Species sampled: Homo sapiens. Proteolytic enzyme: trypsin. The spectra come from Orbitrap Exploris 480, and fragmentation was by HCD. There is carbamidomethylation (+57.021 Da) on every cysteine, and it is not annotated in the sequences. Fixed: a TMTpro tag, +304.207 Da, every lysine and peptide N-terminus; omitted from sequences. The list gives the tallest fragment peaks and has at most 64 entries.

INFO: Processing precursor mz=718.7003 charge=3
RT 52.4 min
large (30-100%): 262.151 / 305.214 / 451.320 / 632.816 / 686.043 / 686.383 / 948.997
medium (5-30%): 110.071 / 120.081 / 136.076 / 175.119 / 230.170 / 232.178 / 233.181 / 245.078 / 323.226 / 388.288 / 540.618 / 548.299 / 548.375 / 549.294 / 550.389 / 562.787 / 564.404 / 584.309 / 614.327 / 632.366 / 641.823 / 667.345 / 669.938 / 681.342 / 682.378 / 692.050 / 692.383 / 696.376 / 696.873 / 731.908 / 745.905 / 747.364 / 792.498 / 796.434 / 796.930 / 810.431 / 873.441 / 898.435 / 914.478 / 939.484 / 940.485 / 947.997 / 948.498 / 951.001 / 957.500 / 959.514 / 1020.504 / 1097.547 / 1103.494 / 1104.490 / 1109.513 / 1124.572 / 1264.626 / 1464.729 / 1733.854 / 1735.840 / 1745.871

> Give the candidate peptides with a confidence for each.
1. QDRGEFSAS[Phospho]PMLK: very strong, 98%

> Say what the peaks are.
120.08 imm. F
305.21 cleaved tag
451.32 y1
548.30 b2
562.79 b7(2+)
564.40 y2
632.82 y8(2+)
681.34 b10-H3PO4(2+)
686.04 precursor-H3PO4(3+)
686.38 precursor-H3PO4(3+) 13C
792.50 y4
873.44 b5-NH3
1020.50 b6-NH3
1124.57 b7
1264.63 y8